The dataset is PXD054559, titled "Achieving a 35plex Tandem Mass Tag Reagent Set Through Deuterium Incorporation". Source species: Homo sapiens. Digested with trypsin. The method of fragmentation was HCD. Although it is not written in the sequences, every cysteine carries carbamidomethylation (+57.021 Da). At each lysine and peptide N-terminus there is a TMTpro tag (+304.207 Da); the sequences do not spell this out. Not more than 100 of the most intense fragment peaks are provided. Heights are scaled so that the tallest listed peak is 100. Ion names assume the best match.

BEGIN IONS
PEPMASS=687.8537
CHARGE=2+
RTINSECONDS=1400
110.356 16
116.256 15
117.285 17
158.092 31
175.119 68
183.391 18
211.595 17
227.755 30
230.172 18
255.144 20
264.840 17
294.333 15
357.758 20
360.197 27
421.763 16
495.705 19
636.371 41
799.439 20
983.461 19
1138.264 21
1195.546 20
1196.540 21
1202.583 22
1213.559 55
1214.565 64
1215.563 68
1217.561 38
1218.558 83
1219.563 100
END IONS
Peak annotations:
m/z 175.119: y1+ +R
m/z 360.197: y3+ +AN
m/z 983.461: y8+
m/z 636.371: b3+ +SLM
m/z 799.439: b4+ +Y
m/z 158.092: y1-NH3+
Call: SLMYSEANR
Probability correct: 98%
Mods: only the fixed ones
Molecular formula: C52[13C]7H96N14[15N]2O19S
Intensity explained: 22%
Bonds covered: 5 of 8
Species: Homo sapiens
Residues whose order the peaks leave open: L2-M3, S5-E6, A7-N8